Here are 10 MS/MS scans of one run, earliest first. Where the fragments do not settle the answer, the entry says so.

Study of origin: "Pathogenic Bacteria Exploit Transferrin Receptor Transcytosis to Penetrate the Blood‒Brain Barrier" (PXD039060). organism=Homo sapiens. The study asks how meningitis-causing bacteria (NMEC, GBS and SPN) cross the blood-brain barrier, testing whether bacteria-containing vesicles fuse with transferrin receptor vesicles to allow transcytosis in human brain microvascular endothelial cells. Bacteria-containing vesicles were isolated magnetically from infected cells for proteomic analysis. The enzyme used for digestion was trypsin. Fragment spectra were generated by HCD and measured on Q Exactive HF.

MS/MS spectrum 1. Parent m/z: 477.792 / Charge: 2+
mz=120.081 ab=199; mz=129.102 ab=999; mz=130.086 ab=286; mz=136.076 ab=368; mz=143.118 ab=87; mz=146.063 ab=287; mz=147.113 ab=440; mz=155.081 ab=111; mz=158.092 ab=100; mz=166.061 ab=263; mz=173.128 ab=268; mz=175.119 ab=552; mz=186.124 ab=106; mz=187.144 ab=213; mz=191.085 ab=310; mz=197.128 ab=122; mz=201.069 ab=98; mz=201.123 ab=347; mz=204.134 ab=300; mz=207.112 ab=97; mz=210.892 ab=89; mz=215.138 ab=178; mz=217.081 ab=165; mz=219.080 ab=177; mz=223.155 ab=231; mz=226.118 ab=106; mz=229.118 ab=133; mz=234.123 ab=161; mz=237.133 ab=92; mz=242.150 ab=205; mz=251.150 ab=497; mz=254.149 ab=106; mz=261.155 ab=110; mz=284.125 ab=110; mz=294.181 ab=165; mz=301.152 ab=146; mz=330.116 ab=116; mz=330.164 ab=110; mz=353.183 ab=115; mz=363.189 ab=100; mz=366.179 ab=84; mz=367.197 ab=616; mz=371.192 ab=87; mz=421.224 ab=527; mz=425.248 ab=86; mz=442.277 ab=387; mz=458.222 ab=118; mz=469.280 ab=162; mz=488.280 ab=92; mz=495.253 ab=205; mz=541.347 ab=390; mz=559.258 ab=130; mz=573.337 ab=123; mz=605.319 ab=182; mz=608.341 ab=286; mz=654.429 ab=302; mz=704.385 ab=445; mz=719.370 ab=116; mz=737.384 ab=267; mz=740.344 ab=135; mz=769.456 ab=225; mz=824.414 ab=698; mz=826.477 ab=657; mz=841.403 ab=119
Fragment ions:
ion	m/z
y1	147.113
y2	261.155
y4	488.280
y7	769.456
y8	826.477
b2	186.124
y1-H2O	129.102
y1-NH3	130.086
prec-NH3^2	469.280
Suggested sequence: KGAPLNINK
Reliability: 70%
Could also be: another sequence or form (30%)

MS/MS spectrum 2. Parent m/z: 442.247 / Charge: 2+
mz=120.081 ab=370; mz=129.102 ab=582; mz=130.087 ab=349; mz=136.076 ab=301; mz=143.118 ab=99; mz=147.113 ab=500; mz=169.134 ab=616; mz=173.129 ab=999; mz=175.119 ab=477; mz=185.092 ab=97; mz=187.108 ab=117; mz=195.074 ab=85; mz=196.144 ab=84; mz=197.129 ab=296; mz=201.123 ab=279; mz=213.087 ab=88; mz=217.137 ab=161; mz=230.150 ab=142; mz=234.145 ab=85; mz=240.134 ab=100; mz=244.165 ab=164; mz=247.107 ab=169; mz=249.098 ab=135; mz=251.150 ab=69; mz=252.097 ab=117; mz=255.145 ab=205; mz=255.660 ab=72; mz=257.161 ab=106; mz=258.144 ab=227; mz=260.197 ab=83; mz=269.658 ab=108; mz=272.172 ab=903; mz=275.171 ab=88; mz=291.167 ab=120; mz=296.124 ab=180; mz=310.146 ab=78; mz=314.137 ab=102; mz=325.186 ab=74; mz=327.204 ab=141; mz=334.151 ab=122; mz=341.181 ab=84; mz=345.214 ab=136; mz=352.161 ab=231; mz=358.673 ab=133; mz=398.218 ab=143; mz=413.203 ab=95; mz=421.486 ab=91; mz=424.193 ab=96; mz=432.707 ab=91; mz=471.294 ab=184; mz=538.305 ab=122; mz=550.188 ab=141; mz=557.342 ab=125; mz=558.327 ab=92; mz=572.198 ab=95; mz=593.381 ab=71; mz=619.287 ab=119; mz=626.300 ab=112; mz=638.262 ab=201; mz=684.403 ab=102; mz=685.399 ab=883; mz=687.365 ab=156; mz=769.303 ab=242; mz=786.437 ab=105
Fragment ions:
ion	m/z
y1	147.113
y2	275.171
y4	471.294
y5	558.327
y6	687.365
y7	786.437
b2	197.129
b4	413.203
y1-H2O	129.102
y1-NH3	130.087
y2-H2O	257.161
y2-NH3	258.144
a2	169.134
internal ESP-H2O	296.124
internal ESP	314.137
internal PVQ	325.186
Suggested sequence: PVESPVQK
Reliability: 90%
PTMs: none; Taxon: Homo sapiens

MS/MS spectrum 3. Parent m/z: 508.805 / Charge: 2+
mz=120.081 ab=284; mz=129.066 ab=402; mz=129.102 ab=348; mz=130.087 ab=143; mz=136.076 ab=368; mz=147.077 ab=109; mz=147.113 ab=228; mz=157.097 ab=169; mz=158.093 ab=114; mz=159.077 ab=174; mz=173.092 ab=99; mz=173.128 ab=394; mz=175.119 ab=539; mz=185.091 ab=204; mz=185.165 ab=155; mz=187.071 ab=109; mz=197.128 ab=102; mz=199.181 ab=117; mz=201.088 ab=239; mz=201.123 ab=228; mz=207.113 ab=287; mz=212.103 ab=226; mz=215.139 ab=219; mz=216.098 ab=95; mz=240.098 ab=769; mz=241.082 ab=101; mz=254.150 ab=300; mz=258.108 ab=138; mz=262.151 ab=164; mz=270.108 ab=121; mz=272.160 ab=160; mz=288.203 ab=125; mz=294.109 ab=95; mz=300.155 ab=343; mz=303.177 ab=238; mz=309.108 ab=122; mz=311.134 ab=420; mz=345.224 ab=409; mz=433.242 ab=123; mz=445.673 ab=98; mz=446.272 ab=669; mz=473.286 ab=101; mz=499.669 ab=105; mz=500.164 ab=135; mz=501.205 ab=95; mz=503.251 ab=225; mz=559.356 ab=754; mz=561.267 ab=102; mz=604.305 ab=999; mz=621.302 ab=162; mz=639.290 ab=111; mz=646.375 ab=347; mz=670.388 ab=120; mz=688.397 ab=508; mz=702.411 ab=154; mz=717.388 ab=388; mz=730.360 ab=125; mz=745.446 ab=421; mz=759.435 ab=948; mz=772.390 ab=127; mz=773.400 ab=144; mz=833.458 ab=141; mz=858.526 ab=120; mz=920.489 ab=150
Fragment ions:
ion	m/z
y1	147.113
y5	646.375
y6	745.446
y7	858.526
y8^2	473.286
b2	159.077
b3	272.160
y1-H2O	129.102
y1-NH3	130.087
b3-H2O	254.150
Suggested sequence: ASLVEELKK
Reliability: 85%
Could also be: another sequence or form (15%)
PTMs: none; Taxon: Homo sapiens

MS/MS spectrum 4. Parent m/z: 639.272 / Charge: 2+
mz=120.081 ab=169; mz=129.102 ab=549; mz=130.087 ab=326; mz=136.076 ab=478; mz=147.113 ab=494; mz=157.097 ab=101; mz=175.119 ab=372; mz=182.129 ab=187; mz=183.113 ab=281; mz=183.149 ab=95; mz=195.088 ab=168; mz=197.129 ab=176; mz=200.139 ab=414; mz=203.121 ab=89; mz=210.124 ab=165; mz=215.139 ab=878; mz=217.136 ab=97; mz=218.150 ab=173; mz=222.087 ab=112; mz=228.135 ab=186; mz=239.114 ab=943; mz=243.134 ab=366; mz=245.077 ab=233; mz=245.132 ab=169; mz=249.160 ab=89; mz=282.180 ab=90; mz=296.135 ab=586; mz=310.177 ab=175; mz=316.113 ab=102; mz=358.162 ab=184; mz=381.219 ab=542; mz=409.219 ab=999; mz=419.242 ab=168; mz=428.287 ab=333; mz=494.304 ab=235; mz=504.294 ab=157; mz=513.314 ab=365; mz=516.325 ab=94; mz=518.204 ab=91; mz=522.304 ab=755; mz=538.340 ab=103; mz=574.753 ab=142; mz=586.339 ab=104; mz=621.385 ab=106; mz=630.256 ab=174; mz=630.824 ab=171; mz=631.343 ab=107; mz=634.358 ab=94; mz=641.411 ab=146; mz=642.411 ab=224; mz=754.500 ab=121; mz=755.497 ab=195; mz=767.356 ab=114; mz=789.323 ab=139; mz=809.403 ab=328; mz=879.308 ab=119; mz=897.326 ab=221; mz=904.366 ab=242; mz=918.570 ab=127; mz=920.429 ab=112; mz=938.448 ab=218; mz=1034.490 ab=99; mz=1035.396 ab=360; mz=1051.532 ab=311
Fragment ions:
ion	m/z
y1	147.113
y2	218.150
y7	767.356
y8	904.366
y9	1035.396
y9^2	518.204
y10^2	574.753
b2	243.134
b8	897.326
y1-H2O	129.102
y1-NH3	130.087
y2-H2O	200.139
b8-H2O	879.308
a2	215.139
internal AED	316.113
imm. Y	136.076
Suggested sequence: EIMDAAEDYAK with a sodium ion in place of a proton (+21.982 Da) (unlocalised)
Reliability: 90%
Taxon: Homo sapiens

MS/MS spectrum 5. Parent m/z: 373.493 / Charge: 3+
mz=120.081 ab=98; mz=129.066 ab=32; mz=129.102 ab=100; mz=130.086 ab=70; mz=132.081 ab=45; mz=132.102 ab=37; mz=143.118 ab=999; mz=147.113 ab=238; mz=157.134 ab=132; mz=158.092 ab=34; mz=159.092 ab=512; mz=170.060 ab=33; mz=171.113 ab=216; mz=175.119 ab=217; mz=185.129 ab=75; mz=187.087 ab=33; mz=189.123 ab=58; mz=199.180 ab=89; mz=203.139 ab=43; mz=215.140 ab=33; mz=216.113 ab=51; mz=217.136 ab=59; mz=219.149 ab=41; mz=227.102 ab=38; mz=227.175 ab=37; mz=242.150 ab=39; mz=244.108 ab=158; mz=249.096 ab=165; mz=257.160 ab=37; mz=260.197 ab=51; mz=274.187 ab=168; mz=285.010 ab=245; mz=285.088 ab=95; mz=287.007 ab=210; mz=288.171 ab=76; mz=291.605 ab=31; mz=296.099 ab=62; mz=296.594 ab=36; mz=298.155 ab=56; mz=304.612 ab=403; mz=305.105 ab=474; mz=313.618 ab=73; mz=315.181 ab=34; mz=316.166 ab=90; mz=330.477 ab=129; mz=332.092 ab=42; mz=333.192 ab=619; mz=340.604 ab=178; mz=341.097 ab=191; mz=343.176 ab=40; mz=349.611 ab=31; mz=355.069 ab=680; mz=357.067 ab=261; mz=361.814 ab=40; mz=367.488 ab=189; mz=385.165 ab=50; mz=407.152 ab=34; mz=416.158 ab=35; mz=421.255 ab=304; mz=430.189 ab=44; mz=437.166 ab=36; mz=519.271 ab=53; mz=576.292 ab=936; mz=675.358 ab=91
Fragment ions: -
Suggested sequence: no reliable match

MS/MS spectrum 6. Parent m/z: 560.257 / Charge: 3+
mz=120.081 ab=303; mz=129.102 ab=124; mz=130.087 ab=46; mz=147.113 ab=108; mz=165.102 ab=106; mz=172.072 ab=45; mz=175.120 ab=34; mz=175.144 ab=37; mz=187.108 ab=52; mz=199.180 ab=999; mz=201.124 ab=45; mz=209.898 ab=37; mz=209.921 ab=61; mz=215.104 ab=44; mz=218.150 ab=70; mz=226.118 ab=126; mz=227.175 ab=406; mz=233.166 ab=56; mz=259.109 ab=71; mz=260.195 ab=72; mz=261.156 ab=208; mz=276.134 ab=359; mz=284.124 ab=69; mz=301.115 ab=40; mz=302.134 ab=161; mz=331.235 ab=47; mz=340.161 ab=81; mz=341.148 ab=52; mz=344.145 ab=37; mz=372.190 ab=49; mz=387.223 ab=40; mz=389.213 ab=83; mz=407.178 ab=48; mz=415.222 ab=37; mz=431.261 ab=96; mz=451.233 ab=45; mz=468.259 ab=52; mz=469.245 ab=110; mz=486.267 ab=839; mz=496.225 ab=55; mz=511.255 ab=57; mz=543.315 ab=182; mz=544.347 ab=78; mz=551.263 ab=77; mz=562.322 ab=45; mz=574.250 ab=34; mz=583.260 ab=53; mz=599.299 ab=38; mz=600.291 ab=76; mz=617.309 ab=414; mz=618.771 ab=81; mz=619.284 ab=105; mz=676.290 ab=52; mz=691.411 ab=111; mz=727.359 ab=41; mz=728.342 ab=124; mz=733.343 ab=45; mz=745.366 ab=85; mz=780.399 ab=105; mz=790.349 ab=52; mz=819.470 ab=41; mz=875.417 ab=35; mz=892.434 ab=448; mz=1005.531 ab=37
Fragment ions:
ion	m/z
y1	147.113
y2	218.150
y11^2	583.260
y12^2	618.771
y13^2	676.290
y15^2	790.349
b2	215.104
y1-H2O	129.102
y1-NH3	130.087
y2-NH3	201.124
y5-H2O	469.245
y11-H2O^2	574.250
a2	187.108
Suggested sequence: VDIDAPDVSIEGPDAK and a calcium ion in place of two protons (+37.947 Da), position not fixed by the fragments
Reliability: 40%
Could also be: another sequence or form (60%)

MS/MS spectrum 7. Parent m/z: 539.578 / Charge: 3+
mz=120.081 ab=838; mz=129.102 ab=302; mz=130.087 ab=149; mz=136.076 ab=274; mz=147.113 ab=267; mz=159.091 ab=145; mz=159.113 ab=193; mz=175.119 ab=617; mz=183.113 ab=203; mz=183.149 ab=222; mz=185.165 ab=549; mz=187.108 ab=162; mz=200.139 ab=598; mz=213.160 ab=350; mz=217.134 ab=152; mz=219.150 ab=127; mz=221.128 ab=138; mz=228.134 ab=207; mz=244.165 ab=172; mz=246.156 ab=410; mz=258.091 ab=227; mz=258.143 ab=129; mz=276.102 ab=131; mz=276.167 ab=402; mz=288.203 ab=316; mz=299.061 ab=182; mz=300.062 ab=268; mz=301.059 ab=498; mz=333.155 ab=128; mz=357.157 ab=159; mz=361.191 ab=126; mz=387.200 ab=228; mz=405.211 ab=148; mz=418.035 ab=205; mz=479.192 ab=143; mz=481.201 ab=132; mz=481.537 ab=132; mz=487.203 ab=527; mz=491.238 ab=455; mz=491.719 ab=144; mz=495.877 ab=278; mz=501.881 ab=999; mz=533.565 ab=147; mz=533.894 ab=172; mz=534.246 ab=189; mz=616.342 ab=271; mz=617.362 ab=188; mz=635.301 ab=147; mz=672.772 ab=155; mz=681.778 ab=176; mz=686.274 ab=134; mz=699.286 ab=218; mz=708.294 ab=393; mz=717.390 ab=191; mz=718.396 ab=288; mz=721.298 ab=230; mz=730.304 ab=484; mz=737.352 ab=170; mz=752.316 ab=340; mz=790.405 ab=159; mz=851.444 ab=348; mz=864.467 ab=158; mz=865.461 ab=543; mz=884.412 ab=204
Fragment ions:
ion	m/z
y1	175.119
y2	276.167
y3	405.211
y4	534.246
y5	635.301
y12^2	752.316
y12^3	501.881
y3-H2O	387.200
a2	183.149
prec-H2O^3	533.565
prec-NH3^3	533.894
imm. F	120.081
Suggested sequence: LPETNLFETEETR plus a calcium ion in place of two protons (+37.947 Da), site not determined
Reliability: 75%
Could also be: another sequence or form (25%)

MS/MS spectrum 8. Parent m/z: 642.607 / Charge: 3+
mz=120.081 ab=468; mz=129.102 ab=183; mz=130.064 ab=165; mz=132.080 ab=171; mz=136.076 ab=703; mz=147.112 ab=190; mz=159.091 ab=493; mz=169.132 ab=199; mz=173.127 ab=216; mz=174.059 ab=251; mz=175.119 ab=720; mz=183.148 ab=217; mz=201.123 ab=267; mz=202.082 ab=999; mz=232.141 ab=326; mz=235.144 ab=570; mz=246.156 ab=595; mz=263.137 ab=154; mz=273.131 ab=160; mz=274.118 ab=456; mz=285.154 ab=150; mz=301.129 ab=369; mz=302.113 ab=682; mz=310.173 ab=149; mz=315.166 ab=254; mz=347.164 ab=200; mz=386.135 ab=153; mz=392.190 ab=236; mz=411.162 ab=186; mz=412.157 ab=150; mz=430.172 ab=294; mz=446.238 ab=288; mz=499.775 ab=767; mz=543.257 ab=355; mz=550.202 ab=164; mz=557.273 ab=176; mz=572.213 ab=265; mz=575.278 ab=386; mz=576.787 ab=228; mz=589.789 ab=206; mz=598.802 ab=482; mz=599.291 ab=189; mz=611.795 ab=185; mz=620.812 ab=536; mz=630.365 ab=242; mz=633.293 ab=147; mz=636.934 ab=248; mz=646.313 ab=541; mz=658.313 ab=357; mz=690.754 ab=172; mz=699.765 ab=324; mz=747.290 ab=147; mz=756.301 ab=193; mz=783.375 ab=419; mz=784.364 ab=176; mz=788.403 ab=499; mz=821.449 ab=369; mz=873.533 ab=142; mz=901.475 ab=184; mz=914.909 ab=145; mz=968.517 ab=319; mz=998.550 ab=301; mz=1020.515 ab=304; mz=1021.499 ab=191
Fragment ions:
ion	m/z
y1	175.119
y2	246.156
y4	446.238
y5	575.278
y6	646.313
y7	783.375
y7^2	392.190
y12^2	699.765
y13^2	756.301
b2	302.113
y5-H2O	557.273
y12-H2O^2	690.754
a2	274.118
prec-NH3^3	636.934
imm. Y	136.076
imm. W	159.091
Suggested sequence: DWILPSDYDHAEAEAR with a calcium ion in place of two protons (+37.947 Da); the site is not settled
Reliability: 90%
Taxon: Homo sapiens

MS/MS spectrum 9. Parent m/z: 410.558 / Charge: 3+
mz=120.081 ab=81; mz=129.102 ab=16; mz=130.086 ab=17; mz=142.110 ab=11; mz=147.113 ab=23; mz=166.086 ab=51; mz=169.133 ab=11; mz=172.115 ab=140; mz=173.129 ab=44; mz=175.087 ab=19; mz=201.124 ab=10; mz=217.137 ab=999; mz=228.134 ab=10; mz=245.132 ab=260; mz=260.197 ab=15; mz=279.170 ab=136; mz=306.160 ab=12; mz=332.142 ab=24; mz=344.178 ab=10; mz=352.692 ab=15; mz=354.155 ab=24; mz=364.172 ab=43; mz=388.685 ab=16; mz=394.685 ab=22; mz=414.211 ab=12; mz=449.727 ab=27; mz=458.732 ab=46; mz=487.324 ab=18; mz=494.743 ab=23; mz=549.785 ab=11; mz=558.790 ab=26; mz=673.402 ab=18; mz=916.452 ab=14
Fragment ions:
ion	m/z
y1	147.113
y2	260.197
y8	916.452
y8^2	458.732
y10^2	558.790
b2	201.124
y1-H2O	129.102
y1-NH3	130.086
y8-H2O^2	449.727
y10-H2O^2	549.785
a2	173.129
Suggested sequence: ISIPDVGLHLK + a calcium ion in place of two protons (+37.947 Da) (site open)
Reliability: 40%
Could also be: another sequence or form (60%)

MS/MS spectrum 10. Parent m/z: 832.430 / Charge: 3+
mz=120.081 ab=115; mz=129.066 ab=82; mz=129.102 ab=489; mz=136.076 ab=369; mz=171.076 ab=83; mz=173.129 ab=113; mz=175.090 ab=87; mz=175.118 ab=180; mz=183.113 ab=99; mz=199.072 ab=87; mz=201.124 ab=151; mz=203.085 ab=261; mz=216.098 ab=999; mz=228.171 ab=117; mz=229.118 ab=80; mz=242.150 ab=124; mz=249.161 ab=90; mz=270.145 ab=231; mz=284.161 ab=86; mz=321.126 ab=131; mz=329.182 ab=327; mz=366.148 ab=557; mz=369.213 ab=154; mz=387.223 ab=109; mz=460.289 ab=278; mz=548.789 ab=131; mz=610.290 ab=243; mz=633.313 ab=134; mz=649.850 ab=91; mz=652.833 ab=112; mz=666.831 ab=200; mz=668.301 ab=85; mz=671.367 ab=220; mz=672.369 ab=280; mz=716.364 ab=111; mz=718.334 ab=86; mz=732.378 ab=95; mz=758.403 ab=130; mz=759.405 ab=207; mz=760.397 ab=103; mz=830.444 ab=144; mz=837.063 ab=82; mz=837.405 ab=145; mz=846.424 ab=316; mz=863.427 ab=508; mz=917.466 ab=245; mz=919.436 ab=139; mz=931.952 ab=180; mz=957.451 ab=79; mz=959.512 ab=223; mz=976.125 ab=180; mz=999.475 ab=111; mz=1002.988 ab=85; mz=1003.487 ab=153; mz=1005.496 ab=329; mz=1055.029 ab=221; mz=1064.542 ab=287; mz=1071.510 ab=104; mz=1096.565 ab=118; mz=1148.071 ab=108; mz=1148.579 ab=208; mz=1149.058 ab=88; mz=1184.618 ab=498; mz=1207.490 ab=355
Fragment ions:
ion	m/z
y1	175.118
y4	460.289
y6	672.369
y7	759.405
y8	830.444
y9	917.466
y10	1064.542
y16^2	863.427
y17^2	931.952
y18^2	1005.496
y19^2	1055.029
y21^2	1148.071
b2	201.124
b4	387.223
b11^2	610.290
b12^2	666.831
b13^2	716.364
b2-H2O	183.113
b3-H2O	270.145
b4-H2O	369.213
a2	173.129
imm. F	120.081
y21^2 iso1	1148.579
Suggested sequence: VTSVVFHPSQDLVFSASPDATIR with a sodium ion in place of a proton (+21.982 Da); the site is not settled
Reliability: 90%
Taxon: Homo sapiens